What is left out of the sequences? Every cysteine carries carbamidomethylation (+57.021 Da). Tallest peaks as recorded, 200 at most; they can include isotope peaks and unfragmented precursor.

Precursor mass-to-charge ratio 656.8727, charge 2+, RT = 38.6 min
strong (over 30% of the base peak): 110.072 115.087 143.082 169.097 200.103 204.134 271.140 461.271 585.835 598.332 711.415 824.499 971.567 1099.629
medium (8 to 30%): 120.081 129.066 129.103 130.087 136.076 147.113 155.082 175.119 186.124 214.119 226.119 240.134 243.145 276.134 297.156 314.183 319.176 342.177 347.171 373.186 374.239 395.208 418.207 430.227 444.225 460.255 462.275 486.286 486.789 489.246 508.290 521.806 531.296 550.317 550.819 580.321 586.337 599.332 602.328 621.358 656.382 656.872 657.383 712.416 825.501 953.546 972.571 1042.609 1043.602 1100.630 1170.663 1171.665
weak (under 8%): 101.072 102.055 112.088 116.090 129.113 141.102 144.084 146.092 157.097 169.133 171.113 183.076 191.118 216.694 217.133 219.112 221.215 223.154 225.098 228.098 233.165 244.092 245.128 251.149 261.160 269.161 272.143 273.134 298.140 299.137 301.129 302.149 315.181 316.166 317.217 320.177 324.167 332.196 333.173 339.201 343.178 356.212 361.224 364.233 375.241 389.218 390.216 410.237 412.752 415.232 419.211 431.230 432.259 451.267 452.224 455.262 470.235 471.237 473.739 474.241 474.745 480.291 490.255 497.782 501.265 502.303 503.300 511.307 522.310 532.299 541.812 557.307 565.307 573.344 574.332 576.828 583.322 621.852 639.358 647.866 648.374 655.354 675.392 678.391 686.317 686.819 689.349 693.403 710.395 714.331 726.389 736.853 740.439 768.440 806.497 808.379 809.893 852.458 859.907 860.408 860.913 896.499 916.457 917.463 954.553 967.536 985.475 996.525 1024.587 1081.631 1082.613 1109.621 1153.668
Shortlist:
* AAAGAFILHSGLGK (firm, 99%)
PTMs: none | Chemical formula: C60H97N17O16 | Theoretical neutral mass: 1311.7299 Da | Intensity explained: 73% | Backbone bonds with an ion: 13 of 13 | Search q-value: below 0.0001 | Protein: Membrane protein (FRAAL0925, Q0RS74) | Species: Frankia alni | Measured neutral mass: 1311.731 Da | Residues whose order the peaks leave open: none
Fragment assignments: {"101.07": "internal AG-CO", "110.07": "imm H", "115.09": "a2", "116.09": "a2 M+1", "120.08": "imm F", "129.07": "internal AG", "129.10": "y1-H2O", "130.09": "y1-NH3", "143.08": "b2", "144.08": "b2 M+1", "147.11": "y1", "171.11": "internal GL", "186.12": "a3", "191.12": "internal AF-CO", "200.10": "internal AAG", "204.13": "y2", "214.12": "b3", "219.11": "internal AF", "223.15": "internal LH-CO", "225.10": "internal HS", "233.17": "internal FI-CO", "243.15": "a4", "251.15": "internal LH", "261.16": "internal FI", "271.14": "b4", "272.14": "b4 M+1", "276.13": "internal GAF", "314.18": "a5", "317.22": "y3", "324.17": "b5-H2O", "332.20": "internal AFI", "342.18": "b5", "343.18": "b5 M+1", "347.17": "internal AGAF", "356.21": "y7^2", "364.23": "internal ILH", "374.24": "y4", "375.24": "y4 M+1", "389.22": "internal GAFI", "412.75": "y8^2", "451.27": "internal ILHS", "461.27": "y5", "462.28": "y5 M+1", "471.24": "b6-H2O", "486.29": "y9^2", "486.79": "y9^2 M+1", "489.25": "b6", "521.81": "y10^2", "522.31": "y10^2 M+1", "550.32": "y11^2", "550.82": "y11^2 M+1", "574.33": "a7", "576.83": "y12-H2O^2", "580.32": "y6-H2O", "585.84": "y12^2", "586.34": "y12^2 M+1", "598.33": "y6", "599.33": "y6 M+1", "602.33": "b7", "621.36": "y13^2", "647.87": "prec-H2O^2", "648.37": "prec-H2O^2 M+1", "656.87": "prec^2", "693.40": "y7-H2O", "711.42": "y7", "712.42": "y7 M+1", "824.50": "y8", "825.50": "y8 M+1", "971.57": "y9", "972.57": "y9 M+1", "996.53": "b11", "1024.59": "y10-H2O", "1042.61": "y10", "1099.63": "y11", "1100.63": "y11 M+1", "1170.66": "y12", "1171.67": "y12 M+1"}

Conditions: Sample source (organism): Frankia alni ACN14a. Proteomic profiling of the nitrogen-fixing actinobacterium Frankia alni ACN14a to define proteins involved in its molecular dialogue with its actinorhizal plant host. Proteins briefly run into SDS-PAGE, excised as a single band, trypsin-digested; peptides analysed by nanoLC-MS/MS on a Q Exactive HF. The digesting enzyme was trypsin.